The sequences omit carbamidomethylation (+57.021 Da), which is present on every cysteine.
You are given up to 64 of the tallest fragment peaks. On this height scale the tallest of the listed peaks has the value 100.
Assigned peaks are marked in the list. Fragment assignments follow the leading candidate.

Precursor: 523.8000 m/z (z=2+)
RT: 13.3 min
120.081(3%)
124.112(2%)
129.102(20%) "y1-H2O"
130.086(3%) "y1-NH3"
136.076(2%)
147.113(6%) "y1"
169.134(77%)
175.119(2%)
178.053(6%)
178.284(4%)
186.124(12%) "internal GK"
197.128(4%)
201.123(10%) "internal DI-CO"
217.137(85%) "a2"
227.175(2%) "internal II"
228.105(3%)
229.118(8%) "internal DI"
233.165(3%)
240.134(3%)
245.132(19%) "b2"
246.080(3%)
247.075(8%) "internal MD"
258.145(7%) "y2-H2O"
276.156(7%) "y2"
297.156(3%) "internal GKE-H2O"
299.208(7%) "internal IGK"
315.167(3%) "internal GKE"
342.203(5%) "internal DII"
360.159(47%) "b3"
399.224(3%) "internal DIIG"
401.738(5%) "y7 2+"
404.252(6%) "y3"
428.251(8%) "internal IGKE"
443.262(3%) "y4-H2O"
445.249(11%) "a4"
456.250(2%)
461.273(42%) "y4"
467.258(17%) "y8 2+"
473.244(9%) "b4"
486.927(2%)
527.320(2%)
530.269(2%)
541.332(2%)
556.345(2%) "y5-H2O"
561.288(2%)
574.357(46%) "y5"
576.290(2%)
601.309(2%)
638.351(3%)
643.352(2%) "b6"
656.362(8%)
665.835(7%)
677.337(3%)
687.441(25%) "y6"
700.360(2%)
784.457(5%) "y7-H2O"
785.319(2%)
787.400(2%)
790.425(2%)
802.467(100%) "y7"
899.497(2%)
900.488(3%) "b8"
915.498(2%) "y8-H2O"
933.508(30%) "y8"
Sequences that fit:
1) LMDIIGKEK, 0.99
PTMs: none
Chemical formula: C46H83N11O14S
Error: +1.2 ppm
Share of listed intensity explained: 78%
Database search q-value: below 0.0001
Organism: Mus musculus
Order taken from the database: none

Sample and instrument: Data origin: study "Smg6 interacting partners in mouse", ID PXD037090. Organism: Mus musculus. Sample conditions: material: chromatoid body from testis; genotype: Smg6 germ-cell conditional knockout (Ngn3-Cre); extract: DDX4 immunoprecipitation (chromatoid body isolation). Protease: trypsin. The mass spectrometer used was LTQ Orbitrap Elite, with HCD as the fragmentation method.